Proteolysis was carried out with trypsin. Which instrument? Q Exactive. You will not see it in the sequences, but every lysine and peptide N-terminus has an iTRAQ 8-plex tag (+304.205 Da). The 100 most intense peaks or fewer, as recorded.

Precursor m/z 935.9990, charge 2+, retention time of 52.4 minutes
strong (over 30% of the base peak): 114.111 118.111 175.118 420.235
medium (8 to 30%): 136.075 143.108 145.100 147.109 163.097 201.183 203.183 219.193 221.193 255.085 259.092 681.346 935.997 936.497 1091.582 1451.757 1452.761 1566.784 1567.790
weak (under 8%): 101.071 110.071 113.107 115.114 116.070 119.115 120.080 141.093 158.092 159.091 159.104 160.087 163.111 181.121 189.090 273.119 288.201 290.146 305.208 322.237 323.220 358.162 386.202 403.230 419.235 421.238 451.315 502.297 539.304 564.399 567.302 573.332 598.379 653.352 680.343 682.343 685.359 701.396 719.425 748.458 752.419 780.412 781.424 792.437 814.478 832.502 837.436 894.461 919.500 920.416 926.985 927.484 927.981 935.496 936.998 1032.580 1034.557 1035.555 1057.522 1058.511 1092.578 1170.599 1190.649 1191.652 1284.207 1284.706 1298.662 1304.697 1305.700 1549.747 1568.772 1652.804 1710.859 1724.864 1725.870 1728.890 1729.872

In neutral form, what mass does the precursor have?
1869.983 Da, which is the difference m/z − 1.00728 multiplied by 2.

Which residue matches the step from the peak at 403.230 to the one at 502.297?
Observed difference: 99.067. Matching residue: valine (V). Residue mass: 99.068.

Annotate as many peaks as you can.
y1+ +R (175.12) | y2+ +D (290.15) | y3+ +L (403.23) | y4+ +V (502.30) | y5+ +A (573.33) | y6+ +Q (701.40) | y7+ +I (814.48) | y9+ +GY (1034.56) | y10+ +G (1091.58) | y11+ +V (1190.65) | y12+ +N (1304.70) | y13+ +F (1451.76) | b1+ +D (420.24) | b2+ +F (567.30) | b3+ +N (681.35) | b4+ +V (780.41) | b5+ +G (837.44) | b6+ +G (894.46) | b7+ +Y (1057.52) | b8+ +I (1170.60) | b9+ +Q (1298.66) | y1-NH3+ (158.09) | y2-NH3+ (273.12) | y3-NH3+ (386.20) | a2+ (539.30) | a3+ (653.35) | a4+ (752.42) | parent-H2O++ (926.99) | parent-NH3++ (927.48) | parent++ (936.00) | Q immonium (101.07) | Y immonium (136.08) | reporter ion (113.11) | reporter ion (114.11) | reporter ion (115.11) | reporter ion (118.11) | reporter ion (119.12) | b1+ isotope (421.24) | parent-NH3++ isotope (927.98) | parent++ isotope (936.50) | parent++ 2nd isotope (937.00) | y9+ isotope (1035.56) | y10+ isotope (1092.58) | y11+ isotope (1191.65) | y12+ isotope (1305.70) | y13+ isotope (1452.76)

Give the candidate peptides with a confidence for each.
DFNVGGYIQAVLDR
Confidence: firm
Alternative assignments: none found

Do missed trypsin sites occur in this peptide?
None were missed.

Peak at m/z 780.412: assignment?
The peak at m/z 780.412 belongs to b4+, i.e. the first 4 residues (DFNV), charge 1+.